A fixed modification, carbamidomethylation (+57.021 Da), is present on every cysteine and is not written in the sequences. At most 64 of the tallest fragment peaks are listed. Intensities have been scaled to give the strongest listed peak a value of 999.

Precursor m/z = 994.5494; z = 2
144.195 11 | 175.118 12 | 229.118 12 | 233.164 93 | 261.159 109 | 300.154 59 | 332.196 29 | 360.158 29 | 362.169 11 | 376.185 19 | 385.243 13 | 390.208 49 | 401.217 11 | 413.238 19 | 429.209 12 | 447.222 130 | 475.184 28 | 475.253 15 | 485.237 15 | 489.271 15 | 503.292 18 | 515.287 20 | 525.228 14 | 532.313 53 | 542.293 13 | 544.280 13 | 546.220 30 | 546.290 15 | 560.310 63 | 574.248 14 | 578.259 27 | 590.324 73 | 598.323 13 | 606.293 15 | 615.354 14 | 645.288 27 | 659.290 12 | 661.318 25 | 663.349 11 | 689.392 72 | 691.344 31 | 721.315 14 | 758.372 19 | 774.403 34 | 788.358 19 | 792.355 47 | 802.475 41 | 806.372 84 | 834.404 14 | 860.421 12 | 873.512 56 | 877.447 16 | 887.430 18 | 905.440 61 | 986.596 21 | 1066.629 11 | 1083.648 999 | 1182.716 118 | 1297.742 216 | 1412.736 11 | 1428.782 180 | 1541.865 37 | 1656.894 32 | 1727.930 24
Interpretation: FLADLMDVPIAIVSLGASR (99%)
Formula: C90H150N22O26S; Monoisotopic mass: 1987.0812 Da; Error: +1.5 ppm; Intensity explained: 85%; Observed mass: 1987.084 Da; Stretches of unproven order: F1-L2, G16-S18
Assignments:
175.12  y1
229.12  internal DL
233.16  a2
261.16  b2
300.15  internal LAD
332.20  b3
360.16  internal DLM
390.21  y4
413.24  internal LADL
429.21  b4-H2O
447.22  b4
475.18  internal DLMD
503.29  y5
532.31  a5
542.29  b5-H2O
560.31  b5
590.32  y6
663.35  a6
689.39  y7
691.34  b6
788.36  b7-H2O
802.48  y8
806.37  b7
873.51  y9
877.45  a8
887.43  b8-H2O
905.44  b8
986.60  y10
1066.63  y11-NH3
1083.65  y11
1182.72  y12
1297.74  y13
1428.78  y14
1541.87  y15
1656.89  y16
1727.93  y17

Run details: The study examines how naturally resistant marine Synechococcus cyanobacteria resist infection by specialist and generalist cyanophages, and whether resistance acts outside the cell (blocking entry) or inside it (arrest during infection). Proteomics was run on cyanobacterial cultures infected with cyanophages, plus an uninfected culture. Experimental condition: organism: Synechococcus; treatment: cyanophage infection. The protein sample was treated with trypsin for digestion. Recorded with HCD fragmentation (instrument: Q Exactive).